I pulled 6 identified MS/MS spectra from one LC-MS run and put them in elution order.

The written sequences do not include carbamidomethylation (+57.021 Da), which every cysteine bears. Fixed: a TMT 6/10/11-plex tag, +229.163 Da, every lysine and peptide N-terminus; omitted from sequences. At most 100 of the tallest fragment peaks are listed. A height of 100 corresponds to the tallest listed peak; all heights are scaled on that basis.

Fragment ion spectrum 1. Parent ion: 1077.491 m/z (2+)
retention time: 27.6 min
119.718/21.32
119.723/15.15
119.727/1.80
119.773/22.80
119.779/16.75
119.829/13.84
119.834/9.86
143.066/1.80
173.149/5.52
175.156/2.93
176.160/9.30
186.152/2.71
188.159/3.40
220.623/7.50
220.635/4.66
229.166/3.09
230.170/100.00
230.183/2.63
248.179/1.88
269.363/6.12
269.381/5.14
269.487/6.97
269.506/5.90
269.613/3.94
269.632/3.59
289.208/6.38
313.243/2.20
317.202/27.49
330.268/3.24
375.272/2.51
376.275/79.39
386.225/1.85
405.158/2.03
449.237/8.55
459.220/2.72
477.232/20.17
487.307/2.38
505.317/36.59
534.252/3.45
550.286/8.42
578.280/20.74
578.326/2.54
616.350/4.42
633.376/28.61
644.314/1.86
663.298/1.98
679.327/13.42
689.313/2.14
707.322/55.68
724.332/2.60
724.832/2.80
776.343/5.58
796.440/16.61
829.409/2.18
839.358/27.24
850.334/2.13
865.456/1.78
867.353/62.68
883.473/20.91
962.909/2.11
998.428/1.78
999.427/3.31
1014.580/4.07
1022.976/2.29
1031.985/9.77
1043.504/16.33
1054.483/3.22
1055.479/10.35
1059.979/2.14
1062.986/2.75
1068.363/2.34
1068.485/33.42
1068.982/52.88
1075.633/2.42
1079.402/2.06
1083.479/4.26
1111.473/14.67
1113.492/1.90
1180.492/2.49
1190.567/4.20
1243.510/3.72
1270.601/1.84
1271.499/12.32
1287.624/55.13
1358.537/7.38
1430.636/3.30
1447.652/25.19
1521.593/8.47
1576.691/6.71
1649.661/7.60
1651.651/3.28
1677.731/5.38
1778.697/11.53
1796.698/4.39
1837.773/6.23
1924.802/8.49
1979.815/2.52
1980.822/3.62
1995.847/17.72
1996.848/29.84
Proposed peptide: SCTECPFCSYQEK, 99%
Calculated mass: 2152.9633 Da | Bonds covered: 12 of 12 | Neutral mass: 2152.967 Da
Peaks accounted for: 230.17 -> tag ion, 376.28 -> y1+, 867.35 -> b5+, 707.32 -> b4+, 1287.62 -> y8+, 1068.98 -> precursor-NH3++, 505.32 -> y2+, 1068.49 -> precursor-H2O++, 633.38 -> y3+, 317.20 -> b1+, 839.36 -> a5+, 1447.65 -> y9+, 883.47 -> y5+, 578.28 -> b3+, 477.23 -> b2+, 796.44 -> y4+, 1043.50 -> y6+, 1111.47 -> b7+, 679.33 -> a4+, 1271.50 -> b8+, 1778.70 -> b12+, 449.24 -> a2+, 1521.59 -> b10+, 550.29 -> a3+, 1649.66 -> b11+, 1358.54 -> b9+, 1576.69 -> y10+, 289.21 -> a1+, 1837.77 -> y12+, 1677.73 -> y11+, 616.35 -> y3-NH3+, 1083.48 -> a7+, 1190.57 -> y7+, 1243.51 -> a8+, 1430.64 -> y9-NH3+, 724.83 -> y9++ 13C, 459.22 -> b2-H2O+, 724.33 -> y9++, 487.31 -> y2-H2O+, 689.31 -> b4-H2O+, 405.16 -> internal CPF, 644.31 -> y8++, 1270.60 -> y8-NH3+, 865.46 -> y5-H2O+

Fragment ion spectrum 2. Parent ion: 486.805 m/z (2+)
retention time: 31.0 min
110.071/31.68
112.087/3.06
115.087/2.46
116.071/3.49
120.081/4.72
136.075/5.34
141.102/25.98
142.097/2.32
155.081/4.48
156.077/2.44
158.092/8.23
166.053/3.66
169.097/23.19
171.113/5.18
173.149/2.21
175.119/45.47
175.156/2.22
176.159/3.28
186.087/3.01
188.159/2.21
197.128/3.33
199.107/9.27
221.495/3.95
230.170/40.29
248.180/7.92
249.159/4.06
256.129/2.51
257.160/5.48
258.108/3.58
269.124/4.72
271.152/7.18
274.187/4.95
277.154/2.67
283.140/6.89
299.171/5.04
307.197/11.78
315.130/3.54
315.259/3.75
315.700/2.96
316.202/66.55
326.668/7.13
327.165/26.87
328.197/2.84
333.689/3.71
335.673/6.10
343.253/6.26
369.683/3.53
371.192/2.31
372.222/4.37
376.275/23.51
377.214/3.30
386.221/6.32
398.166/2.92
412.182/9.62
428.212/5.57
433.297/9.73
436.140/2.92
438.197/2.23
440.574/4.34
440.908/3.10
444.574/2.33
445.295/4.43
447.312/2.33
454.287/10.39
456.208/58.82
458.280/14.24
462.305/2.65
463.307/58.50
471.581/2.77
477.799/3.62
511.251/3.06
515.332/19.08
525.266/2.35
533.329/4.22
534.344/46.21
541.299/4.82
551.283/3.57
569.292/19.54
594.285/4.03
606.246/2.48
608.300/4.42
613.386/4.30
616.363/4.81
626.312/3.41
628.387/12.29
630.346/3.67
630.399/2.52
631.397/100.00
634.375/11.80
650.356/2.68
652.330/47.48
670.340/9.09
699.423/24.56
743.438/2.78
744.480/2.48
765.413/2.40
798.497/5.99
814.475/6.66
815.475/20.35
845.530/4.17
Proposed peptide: LDGLAVR, 95%
Calculated mass: 971.5967 Da | Bonds covered: 5 of 6 | From protein: Glyceraldehyde-3-phosphate dehydrogenase (gap, A0A6P1ZG86) | Neutral mass: 971.595 Da
Peaks accounted for: 175.12 -> y1+, 230.17 -> tag ion, 699.42 -> b5+, 515.33 -> y5+, 458.28 -> b2+, 628.39 -> b4+, 158.09 -> y1-NH3+, 343.25 -> b1+, 798.50 -> b6+, 257.16 -> y2-NH3+, 274.19 -> y2+, 315.26 -> a1+, 477.80 -> precursor-H2O++, 112.09 -> Imm-R-NH3, 328.20 -> y3-NH3+

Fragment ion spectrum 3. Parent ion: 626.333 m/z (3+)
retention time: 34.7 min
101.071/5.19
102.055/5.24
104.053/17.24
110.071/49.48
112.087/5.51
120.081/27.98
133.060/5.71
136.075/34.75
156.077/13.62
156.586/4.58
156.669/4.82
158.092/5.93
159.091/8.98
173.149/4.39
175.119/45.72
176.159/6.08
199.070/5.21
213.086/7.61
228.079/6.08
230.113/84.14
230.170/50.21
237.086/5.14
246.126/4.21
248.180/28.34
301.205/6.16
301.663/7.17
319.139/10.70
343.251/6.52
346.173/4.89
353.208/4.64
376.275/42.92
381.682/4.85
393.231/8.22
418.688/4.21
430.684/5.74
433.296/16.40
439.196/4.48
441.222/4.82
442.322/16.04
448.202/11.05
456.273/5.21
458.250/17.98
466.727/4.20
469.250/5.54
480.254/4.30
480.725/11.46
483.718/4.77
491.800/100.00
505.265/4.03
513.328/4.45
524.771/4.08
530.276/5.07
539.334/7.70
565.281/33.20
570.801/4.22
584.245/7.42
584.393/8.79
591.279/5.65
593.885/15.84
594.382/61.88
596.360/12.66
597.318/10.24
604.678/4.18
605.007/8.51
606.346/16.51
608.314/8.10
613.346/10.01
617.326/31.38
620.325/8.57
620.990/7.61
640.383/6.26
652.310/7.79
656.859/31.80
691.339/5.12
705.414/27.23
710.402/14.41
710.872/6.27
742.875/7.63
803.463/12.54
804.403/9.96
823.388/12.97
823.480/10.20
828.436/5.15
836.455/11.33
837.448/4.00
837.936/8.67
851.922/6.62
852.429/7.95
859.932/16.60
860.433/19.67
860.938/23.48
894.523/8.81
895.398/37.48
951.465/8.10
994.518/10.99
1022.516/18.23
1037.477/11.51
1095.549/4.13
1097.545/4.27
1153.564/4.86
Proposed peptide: YGDSQDAAILRPWR, 99%
Calculated mass: 1875.9794 Da | Bonds covered: 7 of 13 | Neutral mass: 1875.977 Da
Peaks accounted for: 491.80 -> y8++, 230.17 -> tag ion, 175.12 -> y1+, 895.40 -> b6+, 136.08 -> Imm-Y, 565.28 -> b3+, 656.86 -> y11++, 458.25 -> y3+, 710.40 -> y5-NH3+, 1037.48 -> b8+, 613.35 -> y10++, 159.09 -> Imm-W, 894.52 -> y7-NH3+, 620.33 -> precursor-H2O+++, 393.23 -> b1+, 652.31 -> b4+, 742.88 -> y13++, 158.09 -> y1-NH3+, 112.09 -> Imm-R-NH3, 101.07 -> Imm-Q, 441.22 -> y3-NH3+

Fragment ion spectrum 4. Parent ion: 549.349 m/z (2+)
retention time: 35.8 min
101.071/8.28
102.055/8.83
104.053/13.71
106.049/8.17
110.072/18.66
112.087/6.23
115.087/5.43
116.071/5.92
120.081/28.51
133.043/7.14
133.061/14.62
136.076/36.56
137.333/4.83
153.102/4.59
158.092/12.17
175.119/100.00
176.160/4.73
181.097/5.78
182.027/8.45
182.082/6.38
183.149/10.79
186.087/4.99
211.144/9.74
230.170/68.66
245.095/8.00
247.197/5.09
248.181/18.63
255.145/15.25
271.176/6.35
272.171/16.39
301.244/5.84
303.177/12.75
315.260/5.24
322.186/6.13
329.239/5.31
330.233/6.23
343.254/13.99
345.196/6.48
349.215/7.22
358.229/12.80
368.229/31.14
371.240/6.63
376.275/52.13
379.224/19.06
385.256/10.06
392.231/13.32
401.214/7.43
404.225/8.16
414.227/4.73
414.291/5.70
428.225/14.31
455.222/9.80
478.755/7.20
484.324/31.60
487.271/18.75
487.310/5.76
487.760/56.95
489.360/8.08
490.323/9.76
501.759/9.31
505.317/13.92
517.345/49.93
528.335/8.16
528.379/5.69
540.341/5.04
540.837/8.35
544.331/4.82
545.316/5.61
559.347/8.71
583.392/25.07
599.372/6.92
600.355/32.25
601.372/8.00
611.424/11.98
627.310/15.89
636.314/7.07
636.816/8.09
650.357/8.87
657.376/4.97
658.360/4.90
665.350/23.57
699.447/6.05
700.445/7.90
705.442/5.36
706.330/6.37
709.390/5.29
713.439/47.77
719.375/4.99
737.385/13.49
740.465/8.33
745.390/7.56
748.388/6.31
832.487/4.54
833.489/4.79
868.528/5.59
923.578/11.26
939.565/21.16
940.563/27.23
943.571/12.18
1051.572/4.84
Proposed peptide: QELLPLR, 95%
Calculated mass: 1096.6807 Da | Bonds covered: 5 of 6 | Neutral mass: 1096.683 Da
Peaks accounted for: 175.12 -> y1+, 230.17 -> tag ion, 713.44 -> b4+, 600.36 -> b3+, 368.23 -> y3-NH3+, 487.27 -> b2+, 358.23 -> b1+, 158.09 -> y1-NH3+, 611.42 -> y5+, 923.58 -> b6+, 385.26 -> y3+, 102.06 -> Imm-E, 540.84 -> precursor-NH3++, 740.47 -> y6+, 101.07 -> Imm-Q, 271.18 -> y2-NH3+, 112.09 -> Imm-R-NH3, 330.23 -> a1+, 540.34 -> precursor-H2O++

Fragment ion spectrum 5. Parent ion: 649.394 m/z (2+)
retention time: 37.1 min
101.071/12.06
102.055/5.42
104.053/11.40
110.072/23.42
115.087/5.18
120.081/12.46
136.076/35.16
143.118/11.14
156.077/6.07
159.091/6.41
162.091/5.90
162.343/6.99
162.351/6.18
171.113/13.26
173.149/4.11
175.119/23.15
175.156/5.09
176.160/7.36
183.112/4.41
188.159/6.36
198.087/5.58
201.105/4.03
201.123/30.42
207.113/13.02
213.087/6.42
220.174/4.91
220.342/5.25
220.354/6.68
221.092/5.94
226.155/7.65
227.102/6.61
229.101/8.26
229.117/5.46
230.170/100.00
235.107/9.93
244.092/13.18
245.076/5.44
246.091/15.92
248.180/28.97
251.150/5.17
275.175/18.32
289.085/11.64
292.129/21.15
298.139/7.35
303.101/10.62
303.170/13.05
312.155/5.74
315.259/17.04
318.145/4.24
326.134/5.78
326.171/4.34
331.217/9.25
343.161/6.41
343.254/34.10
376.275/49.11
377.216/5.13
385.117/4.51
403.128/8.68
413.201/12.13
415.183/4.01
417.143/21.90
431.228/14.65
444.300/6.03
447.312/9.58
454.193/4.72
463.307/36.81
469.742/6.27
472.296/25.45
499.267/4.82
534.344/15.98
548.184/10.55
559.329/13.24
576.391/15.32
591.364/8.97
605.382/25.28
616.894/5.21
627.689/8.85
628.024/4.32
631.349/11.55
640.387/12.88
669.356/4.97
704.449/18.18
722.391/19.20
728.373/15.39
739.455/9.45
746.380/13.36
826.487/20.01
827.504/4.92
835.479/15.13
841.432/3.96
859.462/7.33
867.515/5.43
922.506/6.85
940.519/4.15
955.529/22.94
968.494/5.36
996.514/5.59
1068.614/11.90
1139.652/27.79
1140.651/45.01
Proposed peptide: LESYLSK, 99%
Calculated mass: 1296.7695 Da | Bonds covered: 6 of 6 | From protein: Penicillin-binding protein 1A (DQK91_19885, A0A6P1ZC20) | Neutral mass: 1296.773 Da
Peaks accounted for: 230.17 -> tag ion, 376.28 -> y1+, 463.31 -> y2+, 136.08 -> Imm-Y, 343.25 -> b1+, 472.30 -> b2+, 955.53 -> y6+, 826.49 -> y5+, 722.39 -> b4+, 315.26 -> a1+, 576.39 -> y3+, 835.48 -> b5+, 559.33 -> b3+, 640.39 -> precursor-H2O++, 739.46 -> y4+, 922.51 -> b6+, 444.30 -> a2+, 102.06 -> Imm-E

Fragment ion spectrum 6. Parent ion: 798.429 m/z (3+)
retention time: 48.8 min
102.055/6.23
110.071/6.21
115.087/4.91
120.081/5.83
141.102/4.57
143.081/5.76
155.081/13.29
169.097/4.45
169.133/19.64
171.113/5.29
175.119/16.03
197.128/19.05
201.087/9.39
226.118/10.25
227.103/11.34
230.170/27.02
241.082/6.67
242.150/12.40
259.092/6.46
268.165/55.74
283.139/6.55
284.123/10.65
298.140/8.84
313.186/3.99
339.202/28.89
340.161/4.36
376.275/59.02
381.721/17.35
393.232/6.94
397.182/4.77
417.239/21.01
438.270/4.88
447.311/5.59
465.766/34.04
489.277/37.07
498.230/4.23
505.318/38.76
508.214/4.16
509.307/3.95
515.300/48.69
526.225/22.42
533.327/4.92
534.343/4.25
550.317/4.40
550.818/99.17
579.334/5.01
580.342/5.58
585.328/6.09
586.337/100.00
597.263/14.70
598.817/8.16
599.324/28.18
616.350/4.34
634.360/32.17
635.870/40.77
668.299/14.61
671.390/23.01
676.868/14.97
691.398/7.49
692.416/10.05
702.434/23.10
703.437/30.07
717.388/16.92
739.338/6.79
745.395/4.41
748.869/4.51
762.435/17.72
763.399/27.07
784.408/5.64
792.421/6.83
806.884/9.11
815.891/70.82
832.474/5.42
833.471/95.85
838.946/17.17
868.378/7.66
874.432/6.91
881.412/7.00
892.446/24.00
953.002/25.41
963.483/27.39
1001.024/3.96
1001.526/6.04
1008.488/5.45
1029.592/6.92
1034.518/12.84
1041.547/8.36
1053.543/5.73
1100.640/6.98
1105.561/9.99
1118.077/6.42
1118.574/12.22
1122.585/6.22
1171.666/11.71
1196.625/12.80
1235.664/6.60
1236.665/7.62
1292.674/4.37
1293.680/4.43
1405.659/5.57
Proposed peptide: YSVLFSDRPPLGDLDSNLR, 90%
Calculated mass: 2392.2590 Da | Bonds covered: 9 of 18 | From protein: AarF/ABC1/UbiB kinase family protein (DQK91_09495, A0A6P1ZI11) | Neutral mass: 2392.265 Da
Peaks accounted for: 489.28 -> y4+, 599.32 -> b8++, 230.17 -> tag ion, 953.00 -> b15++, 838.95 -> b13++, 717.39 -> y6+, 175.12 -> y1+, 676.87 -> y12++, 1196.63 -> y11+, 692.42 -> b4+, 1041.55 -> b7+, 598.82 -> y11++, 393.23 -> b1+, 792.42 -> precursor-H2O+++, 1001.53 -> y18++ 13C, 120.08 -> Imm-F, 1053.54 -> b17++, 579.33 -> b3+, 1001.02 -> y18++

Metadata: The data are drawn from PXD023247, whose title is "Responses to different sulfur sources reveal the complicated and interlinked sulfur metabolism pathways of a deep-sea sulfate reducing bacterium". Derived from Oceanidesulfovibrio marinus. Recorded for this sample: run type: fraction series; strain: CS1; material: cells. The protein sample was treated with trypsin for digestion. Fragmentation was carried out by HCD, with Q Exactive Plus as the instrument.